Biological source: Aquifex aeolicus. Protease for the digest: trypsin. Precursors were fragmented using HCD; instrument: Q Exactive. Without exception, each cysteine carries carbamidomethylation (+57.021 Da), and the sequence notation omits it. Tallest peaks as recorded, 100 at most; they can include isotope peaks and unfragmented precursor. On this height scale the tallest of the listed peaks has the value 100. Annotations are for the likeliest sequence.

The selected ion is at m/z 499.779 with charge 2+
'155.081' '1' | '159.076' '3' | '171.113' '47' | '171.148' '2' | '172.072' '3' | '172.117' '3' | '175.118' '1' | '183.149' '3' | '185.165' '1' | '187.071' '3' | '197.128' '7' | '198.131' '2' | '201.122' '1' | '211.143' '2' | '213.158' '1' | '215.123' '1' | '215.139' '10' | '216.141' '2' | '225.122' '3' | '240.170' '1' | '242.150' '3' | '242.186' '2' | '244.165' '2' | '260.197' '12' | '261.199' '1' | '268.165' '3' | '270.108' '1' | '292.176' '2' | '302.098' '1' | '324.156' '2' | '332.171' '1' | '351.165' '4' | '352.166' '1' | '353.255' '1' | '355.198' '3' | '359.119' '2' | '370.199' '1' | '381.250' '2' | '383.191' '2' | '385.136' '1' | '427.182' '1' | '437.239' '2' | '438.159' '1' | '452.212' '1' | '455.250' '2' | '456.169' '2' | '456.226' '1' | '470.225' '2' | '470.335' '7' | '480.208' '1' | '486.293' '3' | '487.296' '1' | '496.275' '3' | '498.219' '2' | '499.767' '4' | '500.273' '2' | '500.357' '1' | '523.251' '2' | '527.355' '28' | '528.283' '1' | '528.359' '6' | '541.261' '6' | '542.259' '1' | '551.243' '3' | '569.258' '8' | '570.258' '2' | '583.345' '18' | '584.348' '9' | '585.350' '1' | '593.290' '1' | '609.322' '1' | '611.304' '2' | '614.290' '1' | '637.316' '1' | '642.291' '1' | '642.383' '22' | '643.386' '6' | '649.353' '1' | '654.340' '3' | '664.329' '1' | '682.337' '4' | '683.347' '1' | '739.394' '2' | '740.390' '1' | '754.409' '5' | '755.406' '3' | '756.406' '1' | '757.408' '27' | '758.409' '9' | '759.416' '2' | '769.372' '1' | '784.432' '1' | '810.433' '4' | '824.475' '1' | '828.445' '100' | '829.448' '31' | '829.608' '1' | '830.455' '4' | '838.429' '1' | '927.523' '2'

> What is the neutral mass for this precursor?
Take the m/z, subtract 1.00728, multiply what remains by 2, and you get 997.543 Da.

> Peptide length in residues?
10 amino acid residues.

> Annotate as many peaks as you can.
| m/z | ion |
|---|---|
| 828.445 | y8 |
| 171.113 | b2 |
| 829.448 | y8 isotope |
| 527.355 | y5 |
| 757.408 | y7 |
| 642.383 | y6 |
| 260.197 | y2 |
| 758.409 | y7 isotope |
| 470.335 | y4 |
| 643.386 | y6 isotope |
| 528.359 | y5 isotope |
| 830.455 | y8 2nd isotope |
| 810.433 | y8-H2O |
| 242.150 | b3 |
| 187.071 | AD internal |
| 268.165 | GPI internal |
| 183.149 | PI-CO internal |
| 172.117 | b2 isotope |
| 159.076 | AD-CO internal |
| 383.191 | DGPI internal |
| 211.143 | PI internal |
| 739.394 | y7-H2O |
| 927.523 | y9 |
| 242.186 | y2-H2O |
| 381.250 | GPIL internal |
| 359.119 | ADDG internal |
| 759.416 | y7 2nd isotope |
| 261.199 | y2 isotope |
| 270.108 | DGP internal |
| 385.136 | DDGP internal |
| 370.199 | y7-H2O^2 |
| 302.098 | ADD internal |
| 155.081 | GP internal |

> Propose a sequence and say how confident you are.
{"AVADDGPILK": "confident"}